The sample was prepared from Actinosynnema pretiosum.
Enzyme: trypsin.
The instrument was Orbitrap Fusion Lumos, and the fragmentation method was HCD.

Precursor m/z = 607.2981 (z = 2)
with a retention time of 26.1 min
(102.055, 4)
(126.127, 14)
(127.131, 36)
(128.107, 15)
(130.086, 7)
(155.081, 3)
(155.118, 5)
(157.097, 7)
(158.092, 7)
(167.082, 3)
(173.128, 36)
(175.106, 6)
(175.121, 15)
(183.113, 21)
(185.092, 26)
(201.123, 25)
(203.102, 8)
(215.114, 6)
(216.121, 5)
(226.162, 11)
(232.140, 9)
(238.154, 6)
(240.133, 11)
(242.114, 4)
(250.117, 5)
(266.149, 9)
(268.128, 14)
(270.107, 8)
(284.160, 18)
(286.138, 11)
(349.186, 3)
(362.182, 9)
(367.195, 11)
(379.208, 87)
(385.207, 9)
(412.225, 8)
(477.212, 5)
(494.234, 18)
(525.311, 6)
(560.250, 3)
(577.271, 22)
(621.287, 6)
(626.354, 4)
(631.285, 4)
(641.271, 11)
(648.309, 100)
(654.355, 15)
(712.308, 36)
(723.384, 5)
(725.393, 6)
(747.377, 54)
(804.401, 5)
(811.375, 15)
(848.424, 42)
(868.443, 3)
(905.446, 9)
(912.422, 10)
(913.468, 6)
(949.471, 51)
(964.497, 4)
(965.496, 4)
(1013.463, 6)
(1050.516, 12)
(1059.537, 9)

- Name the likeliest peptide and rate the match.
  VTTTVAM(ox)DFGR [99%]

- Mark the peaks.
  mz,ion
158.092,y_1-NH3
173.128,a_2
175.121,y_1
183.113,b_2-H2O
201.123,b_2
215.114,y_2-NH3
232.140,y_2
284.160,b_3-H2O
362.182,y_3-NH3
379.208,y_3
385.207,b_4-H2O
477.212,y_4-NH3
494.234,y_4
577.271,y_5-CH4SO
641.271,y_5
648.309,y_6-CH4SO
712.308,y_6
747.377,y_7-CH4SO
811.375,y_7
848.424,y_8-CH4SO
912.422,y_8
949.471,y_9-CH4SO
1013.463,y_9
1050.516,y_10-CH4SO

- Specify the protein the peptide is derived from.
  ATP/GTP-binding protein (KCV87_18230, A0AA45L1N9), residues 70 to 80 (shared; other genes: 1).

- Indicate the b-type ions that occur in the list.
  b2.

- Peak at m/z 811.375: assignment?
  m/z 811.375 is identified as y_7, representing the last 7 residues (VAMDFGR), charge 1+.